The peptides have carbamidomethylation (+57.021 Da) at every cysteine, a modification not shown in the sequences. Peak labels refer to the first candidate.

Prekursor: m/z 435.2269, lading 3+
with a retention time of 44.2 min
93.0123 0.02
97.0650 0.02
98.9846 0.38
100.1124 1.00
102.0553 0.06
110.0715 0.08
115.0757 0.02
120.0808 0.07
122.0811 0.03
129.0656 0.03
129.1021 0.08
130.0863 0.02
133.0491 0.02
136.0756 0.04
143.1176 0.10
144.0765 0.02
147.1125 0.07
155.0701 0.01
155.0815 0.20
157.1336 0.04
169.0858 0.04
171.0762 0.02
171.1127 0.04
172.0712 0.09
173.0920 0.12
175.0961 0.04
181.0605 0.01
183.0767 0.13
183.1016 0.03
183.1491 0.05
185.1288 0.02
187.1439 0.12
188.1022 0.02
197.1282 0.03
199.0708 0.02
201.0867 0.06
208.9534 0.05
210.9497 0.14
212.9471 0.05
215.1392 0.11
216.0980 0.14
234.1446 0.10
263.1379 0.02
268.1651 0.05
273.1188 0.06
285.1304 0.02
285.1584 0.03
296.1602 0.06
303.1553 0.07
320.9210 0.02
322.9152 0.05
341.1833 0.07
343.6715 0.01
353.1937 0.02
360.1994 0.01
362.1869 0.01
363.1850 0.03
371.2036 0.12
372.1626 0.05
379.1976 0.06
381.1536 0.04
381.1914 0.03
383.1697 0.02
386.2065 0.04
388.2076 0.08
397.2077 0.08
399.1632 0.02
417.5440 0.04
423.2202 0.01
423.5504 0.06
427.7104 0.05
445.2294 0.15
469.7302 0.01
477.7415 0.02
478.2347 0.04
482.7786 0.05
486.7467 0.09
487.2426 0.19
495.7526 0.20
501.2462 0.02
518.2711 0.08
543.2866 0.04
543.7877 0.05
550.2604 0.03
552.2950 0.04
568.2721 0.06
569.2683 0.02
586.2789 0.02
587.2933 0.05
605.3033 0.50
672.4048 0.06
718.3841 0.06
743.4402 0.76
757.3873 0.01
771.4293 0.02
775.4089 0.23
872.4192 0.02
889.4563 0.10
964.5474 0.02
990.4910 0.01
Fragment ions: a1 (102.0553) | imm. H (110.0715) | imm. F (120.0808) | y1-H2O (129.1021) | y1-NH3 (130.0863) | y1 (147.1125) | a2 (173.0920) | b2-H2O (183.0767) | b2 (201.0867) | y2 (234.1446) | int. TNG (273.1188) | b3-H2O (296.1602) | y5^2 (303.1553) | y3-H2O (353.1937) | y3 (371.2036) | y7^2 (388.2076) | b4-H2O (397.2077) | y8^2 (445.2294) | y9-H2O^2 (486.7467) | y9-NH3^2 (487.2426) | y9^2 (495.7526) | y4-NH3 (501.2462) | y4 (518.2711) | y10-H2O^2 (543.2866) | y10-H2O^2 iso1 (543.7877) | y10^2 (552.2950) | b6-H2O (568.2721) | b6 (586.2789) | y5-H2O (587.2933) | y5 (605.3033) | y6 (718.3841) | y7 (775.4089) | y8-NH3 (872.4192) | y8 (889.4563) | y9 (990.4910)
Ranking:
- EALTNGLSFHSK (prob. 99%)
Modifications: none
Elemental formula: C57H90N16O19
Error: +1.6 ppm
Share of listed intensity explained: 40%
Bonds covered: 10 of 11
From protein: Autism susceptibility gene 2 protein (AUTS2, Q8WXX7)
Residues: 127-138
Protein's organism: Homo sapiens
Order not fixed by the main ion series: E1-A2

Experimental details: Species of origin: Homo sapiens. Digest: trypsin. Fragment ions were generated by HCD.